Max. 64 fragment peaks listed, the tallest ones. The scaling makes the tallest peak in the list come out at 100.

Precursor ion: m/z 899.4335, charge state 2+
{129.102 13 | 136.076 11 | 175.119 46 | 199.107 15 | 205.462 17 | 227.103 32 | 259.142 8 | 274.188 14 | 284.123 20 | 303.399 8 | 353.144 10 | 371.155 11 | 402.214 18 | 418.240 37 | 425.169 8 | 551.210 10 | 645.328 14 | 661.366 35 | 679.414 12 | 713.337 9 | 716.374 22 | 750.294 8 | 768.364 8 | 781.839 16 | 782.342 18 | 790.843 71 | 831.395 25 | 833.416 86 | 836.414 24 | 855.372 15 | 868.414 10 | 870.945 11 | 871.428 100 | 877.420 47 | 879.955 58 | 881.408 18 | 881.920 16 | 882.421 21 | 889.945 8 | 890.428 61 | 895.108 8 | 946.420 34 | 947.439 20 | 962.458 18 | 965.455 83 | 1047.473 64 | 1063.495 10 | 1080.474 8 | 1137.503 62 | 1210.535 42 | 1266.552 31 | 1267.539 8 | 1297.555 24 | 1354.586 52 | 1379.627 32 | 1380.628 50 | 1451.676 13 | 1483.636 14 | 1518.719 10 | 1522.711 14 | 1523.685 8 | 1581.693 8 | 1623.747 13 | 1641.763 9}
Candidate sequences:
- VYRIEGDETSTEAATR (prob. 0.99)
Modified residues: none; Molecular formula: C74H120N22O30; Monoisotopic mass: 1796.8541 Da; Precursor error: -0.9 ppm; Share of listed intensity explained: 43%; Cleavages seen: 12 of 15; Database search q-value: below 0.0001; From protein: DNA-directed RNA polymerases I, II, and III subunit RPABC3 (POLR2H, P52434); Protein positions: 96-111; Protein's organism: Homo sapiens; Measured neutral mass: 1796.852 Da; Order taken from the database: V1-Y2, S10-E12
Assigned peaks:
mz,ion
833.416,b7
965.455,y9
1137.503,y11
890.428,precursor-H2O 2+
1380.628,b12
175.119,y1
418.240,y4
661.366,b5
1379.627,y13
1266.552,y12
836.414,y8
947.439,y9-H2O
962.458,b8
402.214,b3-NH3
1522.711,b14
1623.747,b15
1451.676,b13
136.076,imm. Y
1518.719,y14-NH3
1063.495,b9
768.364,y14 2+
1080.474,y10
259.142,y2-NH3

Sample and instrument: Sample source (organism): Homo sapiens. Protein digestion was performed with trypsin. Setup: Q Exactive HF, HCD.